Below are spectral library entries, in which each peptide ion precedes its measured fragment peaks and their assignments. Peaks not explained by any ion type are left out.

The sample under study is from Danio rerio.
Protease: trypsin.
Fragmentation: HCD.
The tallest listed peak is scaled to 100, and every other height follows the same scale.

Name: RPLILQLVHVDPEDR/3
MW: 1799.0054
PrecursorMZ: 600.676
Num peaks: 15
175.119 35 y1
290.146 16 y2
434.202 22 y7++
516.242 100 y4
535.847 16 b9++
593.416 14 b5
631.269 22 y5
642.895 18 b11++
721.473 31 b6
730.338 29 y6
806.563 15 a7
834.558 37 b7
867.398 37 y7
905.632 27 a8
933.627 47 b8
Estimated confidence: 99%

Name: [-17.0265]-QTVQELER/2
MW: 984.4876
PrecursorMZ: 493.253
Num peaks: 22
175.119 54 y1
185.093 8 a2
195.077 8 b2-H2O
213.088 8 b2
228.135 15 int(VQ)
240.098 5 int(QE-H2O)
258.109 14 int(QE)
284.161 8 a3
287.135 7 y2-NH3
294.146 25 b3-H2O
304.162 35 y2
312.156 10 b3
328.673 34 y5-H2O++
329.183 9 int(TVQ)
417.246 63 y3
440.215 8 b4
528.279 16 y4-H2O
546.289 100 y4
656.337 12 y5-H2O
657.322 76 y5-NH3
674.348 88 y5
773.414 13 y6
Estimated confidence: 99%

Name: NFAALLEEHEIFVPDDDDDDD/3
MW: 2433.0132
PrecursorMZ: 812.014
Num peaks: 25
185.093 15 int(PD-CO)
213.087 37 int(PD)
231.062 74 y2-H2O
234.124 98 a2
249.072 45 y2
262.119 78 b2
316.130 16 b3-NH3
328.115 52 int(PDD)
333.157 65 b3
346.089 36 y3-H2O
404.194 27 b4
443.140 58 int(PDDD)
461.117 34 y4-H2O
517.279 16 b5
525.197 15 int(EEHE)
558.171 62 int(PDDDD)
576.145 15 y5-H2O
673.198 78 int(PDDDDD)
903.252 33 y8-H2O
921.261 100 y8
1025.509 24 b9
1154.553 80 b10
1267.635 78 b11
1414.704 58 b12
1513.782 14 b13
Estimated confidence: 99%